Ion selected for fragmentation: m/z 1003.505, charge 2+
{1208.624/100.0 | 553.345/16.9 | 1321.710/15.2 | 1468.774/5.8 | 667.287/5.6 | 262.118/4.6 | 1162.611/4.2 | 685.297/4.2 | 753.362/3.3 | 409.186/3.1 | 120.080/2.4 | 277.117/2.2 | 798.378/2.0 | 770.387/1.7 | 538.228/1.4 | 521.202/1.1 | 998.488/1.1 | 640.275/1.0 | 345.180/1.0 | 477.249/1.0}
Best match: EFFNFLPLS[+27.9949]SQDPAPIR
Conf.: 20%
Runners-up: EFFNFLPLSS[+27.9949]QDPAPIR (20%); something unlisted (60%)
Too few site-determining ions to place the modification firmly.
Precursor neutral mass: 2004.995 Da
Ion assignments for the leading candidate: 120.080 -> Imm-F, 262.118 -> FN internal, 277.117 -> b2, 409.186 -> FFN internal, 521.202 -> b4-NH3, 538.228 -> b4, 553.345 -> y5, 667.287 -> b5-H2O, 685.297 -> b5, 770.387 -> a6, 798.378 -> b6, 998.488 -> y9, 1208.624 -> y11, 1321.710 -> y12, 1468.774 -> y13

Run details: In terms of species, the sample is from Mus musculus. Experimental condition: material: CD4+ effector T cells; extract: Strep-Tactin affinity purification of PD-1 complexes. Cleavage enzyme: trypsin. MS instrument: Orbitrap Fusion Lumos. Processing: isotope clusters collapsed and converted to charge 1; other peaks left as measured.